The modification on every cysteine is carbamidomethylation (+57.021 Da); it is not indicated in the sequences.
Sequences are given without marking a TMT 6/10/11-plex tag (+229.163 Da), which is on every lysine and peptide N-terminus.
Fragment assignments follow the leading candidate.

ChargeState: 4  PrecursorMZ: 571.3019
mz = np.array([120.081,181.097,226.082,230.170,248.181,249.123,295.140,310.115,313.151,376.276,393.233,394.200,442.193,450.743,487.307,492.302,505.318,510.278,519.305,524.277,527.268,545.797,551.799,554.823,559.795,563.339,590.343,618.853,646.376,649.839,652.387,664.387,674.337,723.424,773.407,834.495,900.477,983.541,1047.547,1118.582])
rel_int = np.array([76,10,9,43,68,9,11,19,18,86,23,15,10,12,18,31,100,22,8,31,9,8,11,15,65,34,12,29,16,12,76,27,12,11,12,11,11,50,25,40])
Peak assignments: y_1 376.28, y_2 505.32, y_3 652.39, y_4 723.42, b_5(2+) 394.20, b_6 900.48, b_6(2+) 450.74, b_7 1047.55, b_7(2+) 524.28, b_8 1118.58, b_8(2+) 559.80, y_2-H2O 487.31, b_10-H2O(2+) 649.84, internal FT 249.12, internal PTN-H2O 295.14, internal PTN 313.15, internal PTNE 442.19, Imm-F 120.08, intact tag 230.17
Top hit: DGHFTLFAPTNEAFEK, probability 99%
Mods: only the fixed ones | Intensity explained: 61% | Bonds covered: 8 of 15 | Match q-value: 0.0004 | Protein match: Periostin (POSTN, Q15063) | Position in protein: 266-281 | Protein's organism: Homo sapiens | Order taken from the database: D1-T5, P9-E12
Probably co-isolated: YVATLGVEVHPLVFHTNR/4 at m/z 571.07, with b_2 492.30, y_4 527.27, b_3 563.34, b_4 664.39, y_5 674.34, y_6 773.41, b_6 834.50, y_8 983.54

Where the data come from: Material from Homo sapiens was analysed. Experimental condition: material: lung tissue; clinical group: never-smoker lung adenocarcinoma without EGFR or ALK alteration; extract: tryptic peptides, high-pH reversed-phase fraction, global proteome; fraction: 18. Digestion protease: trypsin. Acquisition details: instrument Q Exactive, fragmentation HCD.